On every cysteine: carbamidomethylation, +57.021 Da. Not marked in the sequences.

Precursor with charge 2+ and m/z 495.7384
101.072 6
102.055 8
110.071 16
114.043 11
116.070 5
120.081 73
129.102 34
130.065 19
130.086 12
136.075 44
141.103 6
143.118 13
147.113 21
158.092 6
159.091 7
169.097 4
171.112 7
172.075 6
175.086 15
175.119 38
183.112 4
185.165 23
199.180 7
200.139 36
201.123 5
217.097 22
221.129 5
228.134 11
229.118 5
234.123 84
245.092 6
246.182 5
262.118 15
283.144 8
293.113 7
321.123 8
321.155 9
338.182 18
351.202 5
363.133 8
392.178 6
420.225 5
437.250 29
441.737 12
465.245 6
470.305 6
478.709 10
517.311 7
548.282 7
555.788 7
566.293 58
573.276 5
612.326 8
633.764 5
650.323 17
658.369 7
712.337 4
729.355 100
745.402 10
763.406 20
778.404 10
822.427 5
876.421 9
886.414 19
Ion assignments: 175.12 is y1, 338.18 is y2, 437.25 is y3, 566.29 is y4, 729.36 is y5, 876.42 is y6, 262.12 is b2, 158.09 is y1-NH3, 321.16 is y2-NH3, 420.23 is y3-NH3, 548.28 is y4-H2O, 245.09 is b2-NH3, 234.12 is a2, 201.12 is int EV-CO, 229.12 is int EV, 293.11 is int YE, 392.18 is int YEV, 102.06 is Imm-E, 120.08 is Imm-F, 136.08 is Imm-Y
Peptide: NFYEVYR
Certainty: 0.99
PTMs: none; Calculated monoisotopic mass: 989.4607 Da; Neutral mass: 989.462 Da; Order taken from the database: none

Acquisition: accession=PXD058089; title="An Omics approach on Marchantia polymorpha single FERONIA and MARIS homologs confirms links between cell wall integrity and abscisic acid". Sample source (organism): Marchantia polymorpha. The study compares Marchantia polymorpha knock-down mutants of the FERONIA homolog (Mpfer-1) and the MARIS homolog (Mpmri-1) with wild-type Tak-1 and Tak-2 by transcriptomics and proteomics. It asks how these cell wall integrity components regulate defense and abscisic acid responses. Experimental condition: run type: fraction series; material: thallus with rhizoids; pooled conditions: Tak-1, Tak-2, Mpfer-1, Mpmri-1; extract: strong cation exchange fractionation; fraction: SCX fraction 8. enzyme=trypsin. Fragmentation: HCD; instrument: Q Exactive Plus.